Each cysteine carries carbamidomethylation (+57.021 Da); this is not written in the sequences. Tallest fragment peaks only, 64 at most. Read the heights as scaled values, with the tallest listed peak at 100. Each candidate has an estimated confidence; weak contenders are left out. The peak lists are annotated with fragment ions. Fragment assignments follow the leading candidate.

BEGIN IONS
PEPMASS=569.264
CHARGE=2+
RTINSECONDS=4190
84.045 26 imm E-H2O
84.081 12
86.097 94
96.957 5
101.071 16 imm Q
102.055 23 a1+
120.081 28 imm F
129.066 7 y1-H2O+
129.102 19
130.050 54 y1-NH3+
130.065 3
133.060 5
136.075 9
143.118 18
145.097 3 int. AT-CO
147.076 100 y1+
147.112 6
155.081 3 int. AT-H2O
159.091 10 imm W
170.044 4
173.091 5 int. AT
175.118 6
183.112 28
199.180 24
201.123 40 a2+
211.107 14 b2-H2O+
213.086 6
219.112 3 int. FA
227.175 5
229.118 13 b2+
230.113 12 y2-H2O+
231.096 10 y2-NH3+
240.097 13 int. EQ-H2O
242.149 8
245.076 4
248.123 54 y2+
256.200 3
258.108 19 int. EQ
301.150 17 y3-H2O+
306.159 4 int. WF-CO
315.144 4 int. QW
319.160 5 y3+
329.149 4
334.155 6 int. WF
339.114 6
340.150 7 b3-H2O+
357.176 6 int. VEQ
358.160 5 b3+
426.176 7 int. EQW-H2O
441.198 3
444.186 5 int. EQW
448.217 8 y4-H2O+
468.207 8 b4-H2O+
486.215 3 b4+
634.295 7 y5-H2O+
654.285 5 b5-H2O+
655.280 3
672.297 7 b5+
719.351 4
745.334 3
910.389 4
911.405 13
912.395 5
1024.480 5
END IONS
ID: EVEQWFATQ
P(correct): 99%
Formula: C52H72N12O17
Explained intensity: 64%
Peptide ends: one end was not made by the enzyme

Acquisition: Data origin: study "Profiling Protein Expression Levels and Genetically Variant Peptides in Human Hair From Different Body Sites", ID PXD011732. The sample was prepared from Homo sapiens. Proteins were cut into peptides with trypsin. Instrument: Q Exactive (fragmentation by HCD).